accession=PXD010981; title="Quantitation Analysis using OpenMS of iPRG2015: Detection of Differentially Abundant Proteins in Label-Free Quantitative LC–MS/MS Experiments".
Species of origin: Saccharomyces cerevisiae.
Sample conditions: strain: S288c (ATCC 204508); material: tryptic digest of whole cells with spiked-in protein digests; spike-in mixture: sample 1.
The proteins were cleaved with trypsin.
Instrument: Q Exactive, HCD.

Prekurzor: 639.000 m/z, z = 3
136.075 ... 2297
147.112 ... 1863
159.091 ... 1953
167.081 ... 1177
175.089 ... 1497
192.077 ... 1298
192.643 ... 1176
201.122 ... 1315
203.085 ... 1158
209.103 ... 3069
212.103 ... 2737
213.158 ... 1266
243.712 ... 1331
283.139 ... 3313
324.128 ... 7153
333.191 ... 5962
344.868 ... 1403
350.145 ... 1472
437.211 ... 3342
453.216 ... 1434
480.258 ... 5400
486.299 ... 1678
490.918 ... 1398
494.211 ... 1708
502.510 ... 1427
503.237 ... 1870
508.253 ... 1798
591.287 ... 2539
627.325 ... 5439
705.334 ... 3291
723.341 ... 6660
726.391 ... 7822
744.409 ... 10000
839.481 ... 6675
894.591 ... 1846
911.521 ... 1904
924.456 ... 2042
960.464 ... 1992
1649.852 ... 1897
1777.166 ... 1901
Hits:
  AHDIATNPNAAIVFFWK (99%)
PTMs: none; Chemical formula: C91H131N23O23; Theoretical neutral mass: 1913.9788 Da; Intensity explained: 62%; Bonds covered: 12 of 16; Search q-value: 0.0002; Organism: Saccharomyces cerevisiae; Measured neutral mass: 1913.978 Da
Assigned peaks:
147.112	y1
159.091	immonium W
209.103	b2
212.103	int. NP
213.158	int. IV
283.139	int. PNA
324.128	b3
333.191	y2
437.211	b4
480.258	y3
503.237	b10^2
508.253	b5
591.287	b6-H2O
627.325	y4
705.334	b7-H2O
723.341	b7
726.391	y5
839.481	y6